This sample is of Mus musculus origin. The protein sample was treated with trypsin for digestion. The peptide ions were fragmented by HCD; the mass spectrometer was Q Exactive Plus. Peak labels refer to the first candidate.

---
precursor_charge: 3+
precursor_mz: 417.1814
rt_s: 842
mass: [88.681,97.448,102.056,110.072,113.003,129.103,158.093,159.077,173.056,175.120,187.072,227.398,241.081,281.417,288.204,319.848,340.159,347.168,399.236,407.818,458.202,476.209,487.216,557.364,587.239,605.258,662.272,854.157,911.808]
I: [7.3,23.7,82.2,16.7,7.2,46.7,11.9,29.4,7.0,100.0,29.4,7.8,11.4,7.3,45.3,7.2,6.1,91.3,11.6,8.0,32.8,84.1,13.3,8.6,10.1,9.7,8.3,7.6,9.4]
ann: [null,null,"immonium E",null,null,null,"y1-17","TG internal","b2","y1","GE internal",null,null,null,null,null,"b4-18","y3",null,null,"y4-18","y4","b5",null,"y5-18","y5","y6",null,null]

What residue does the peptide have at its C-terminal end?
That is arginine (R).

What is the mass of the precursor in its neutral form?
First m/z − 1.00728, then × 3: 1248.522 Da.

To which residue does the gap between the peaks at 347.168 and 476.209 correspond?
They sit 129.041 apart, and that matches glutamine (Q) with deamidation (residue mass 129.043).

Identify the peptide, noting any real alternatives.
GDKGETGEQ[Deamidated]GDR, 0.99

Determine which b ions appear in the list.
b2 and b5.